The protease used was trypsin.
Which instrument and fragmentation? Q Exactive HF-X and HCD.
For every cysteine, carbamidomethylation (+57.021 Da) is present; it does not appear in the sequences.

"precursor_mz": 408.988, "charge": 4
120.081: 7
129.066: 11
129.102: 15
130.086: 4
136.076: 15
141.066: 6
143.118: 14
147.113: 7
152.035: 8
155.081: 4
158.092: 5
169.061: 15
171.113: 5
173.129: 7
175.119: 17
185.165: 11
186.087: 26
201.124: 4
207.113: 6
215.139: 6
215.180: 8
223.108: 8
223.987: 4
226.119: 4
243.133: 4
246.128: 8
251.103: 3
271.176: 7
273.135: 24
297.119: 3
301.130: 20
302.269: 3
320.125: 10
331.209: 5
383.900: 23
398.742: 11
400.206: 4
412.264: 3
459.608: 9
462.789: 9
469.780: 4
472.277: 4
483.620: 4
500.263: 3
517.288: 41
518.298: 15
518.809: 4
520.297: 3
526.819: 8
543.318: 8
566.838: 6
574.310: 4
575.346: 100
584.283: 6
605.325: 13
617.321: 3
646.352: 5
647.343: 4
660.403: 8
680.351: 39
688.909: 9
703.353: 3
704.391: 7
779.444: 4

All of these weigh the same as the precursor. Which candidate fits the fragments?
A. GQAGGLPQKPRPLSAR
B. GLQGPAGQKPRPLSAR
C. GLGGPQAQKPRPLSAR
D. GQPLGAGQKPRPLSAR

It's A: GQAGGLPQKPRPLSAR.

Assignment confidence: 99%
Fragment ions:
- int AG, 129.066
- int GL-CO, 143.118
- a(2), 158.092
- b(2)-NH3, 169.061
- int GL, 171.113
- int LS-CO, 173.129
- y(1), 175.119
- b(2), 186.087
- int LS, 201.124
- int PQ, 226.119
- b(4)-NH3, 297.119
- y(10)³⁺, 383.900
- y(7)²⁺, 398.742
- y(13)³⁺, 459.608
- y(8)²⁺, 462.789
- y(9)²⁺, 526.819
- y(5), 543.318
- y(10)-NH3²⁺, 566.838
- y(10)²⁺, 575.346
- y(12)²⁺, 660.403
- y(13)²⁺, 688.909
- y(7)-NH3, 779.444